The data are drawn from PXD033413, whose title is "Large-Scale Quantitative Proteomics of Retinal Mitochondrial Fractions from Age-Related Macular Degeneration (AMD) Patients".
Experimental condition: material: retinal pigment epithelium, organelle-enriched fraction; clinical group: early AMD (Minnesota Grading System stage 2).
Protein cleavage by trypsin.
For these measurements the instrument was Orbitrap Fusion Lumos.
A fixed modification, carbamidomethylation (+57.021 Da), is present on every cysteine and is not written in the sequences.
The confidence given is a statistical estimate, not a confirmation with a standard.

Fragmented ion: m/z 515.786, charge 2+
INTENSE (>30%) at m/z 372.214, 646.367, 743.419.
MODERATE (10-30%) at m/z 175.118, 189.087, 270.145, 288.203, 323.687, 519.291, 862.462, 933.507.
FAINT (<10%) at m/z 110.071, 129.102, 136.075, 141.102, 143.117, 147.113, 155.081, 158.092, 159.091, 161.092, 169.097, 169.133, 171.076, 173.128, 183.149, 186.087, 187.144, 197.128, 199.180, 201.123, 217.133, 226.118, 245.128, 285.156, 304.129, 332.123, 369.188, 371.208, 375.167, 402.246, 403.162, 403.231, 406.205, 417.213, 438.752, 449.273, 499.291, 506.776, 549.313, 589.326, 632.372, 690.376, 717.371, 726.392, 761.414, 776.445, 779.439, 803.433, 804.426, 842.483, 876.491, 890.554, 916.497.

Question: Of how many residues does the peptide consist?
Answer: 9 amino acid residues.

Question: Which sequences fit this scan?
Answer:
  TSVPPFNLR (prob. 99%)

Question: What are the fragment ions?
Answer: {"y1-NH3": 158.092, "a2": 161.092, "internal VP-CO": 169.133, "b2-H2O": 171.076, "y1": 175.118, "b2": 189.087, "internal VP": 197.128, "internal PF-CO": 217.133, "internal PF": 245.128, "b3-H2O": 270.145, "y2": 288.203, "y5++": 323.687, "y6++": 372.214, "y3": 402.246, "y4": 549.313, "y5": 646.367, "y6-NH3": 726.392, "y6": 743.419, "y7": 842.483}

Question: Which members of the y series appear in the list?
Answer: y1, y2, y3, y4, y5, y6 and y7.

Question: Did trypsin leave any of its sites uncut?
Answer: No missed sites.